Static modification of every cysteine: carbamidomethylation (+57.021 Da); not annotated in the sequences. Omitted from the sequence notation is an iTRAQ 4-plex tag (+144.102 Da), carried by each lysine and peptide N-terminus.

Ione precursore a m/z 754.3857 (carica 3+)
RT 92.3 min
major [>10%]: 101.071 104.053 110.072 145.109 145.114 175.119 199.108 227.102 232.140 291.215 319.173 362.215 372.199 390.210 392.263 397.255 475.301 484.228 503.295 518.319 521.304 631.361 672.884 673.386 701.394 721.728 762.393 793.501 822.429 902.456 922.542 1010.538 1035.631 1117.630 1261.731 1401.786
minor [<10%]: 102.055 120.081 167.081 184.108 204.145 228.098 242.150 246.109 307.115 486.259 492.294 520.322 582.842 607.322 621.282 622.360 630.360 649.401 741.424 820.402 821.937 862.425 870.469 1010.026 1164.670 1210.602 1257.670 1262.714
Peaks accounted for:
ion	m/z
y1	291.22
y2	392.26
y3	521.30
y4	793.50
y4(2+)	397.26
y5	922.54
y6	1035.63
y6(2+)	518.32
y7	1164.67
y7(2+)	582.84
y8	1261.73
b1	232.14
b2	319.17
b3	390.21
b4	503.30
b6	762.39
y8-H2O(2+)	622.36
y9-H3PO4(2+)	672.88
y10-H3PO4	1401.79
y10-H3PO4(2+)	701.39
b3-H2O	372.20
b8-H3PO4	902.46
b13-H3PO4(2+)	821.94
a1	204.15
a3	362.22
a4	475.30
precursor-H3PO4(3+)	721.73
int. PE-CO	199.11
int. PE	227.10
int. IQ	242.15
int. PELEK	741.42
int. PELEKE	870.47
Imm-Q	101.07
Imm-E	102.06
Imm-M	104.05
cleaved tag	145.11
y9-H3PO4(2+) 13C	673.39
Top candidate: SSAIQMGT[Phospho]PELEKETK - firm
Modified residues: phosphorylation on T8
Chemical formula: C85[13C]9H162N22[15N]3O34PS
Error: -1.5 ppm
Intensity explained: 64%
Backbone bonds with an ion: 13 of 15
Protein: A-kinase anchor protein 5 (Akap5, D3YVF0)
Protein's organism: Mus musculus
Stretches of unproven order: Q5-M6, G7-T8

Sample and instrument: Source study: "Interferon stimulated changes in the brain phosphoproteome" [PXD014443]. The material is from Mus musculus. Urea/thiourea lysis, reduction/alkylation, trypsin digestion, 4-plex iTRAQ labelling, phosphopeptide enrichment into single, multi and non-phosphorylated pools, offline HILIC fractionation (10 fractions), DDA on Q Exactive Plus. Conditions of this sample: material: primary astrocytes; extract: singly phosphorylated peptides; fraction: 2. Protease used: trypsin.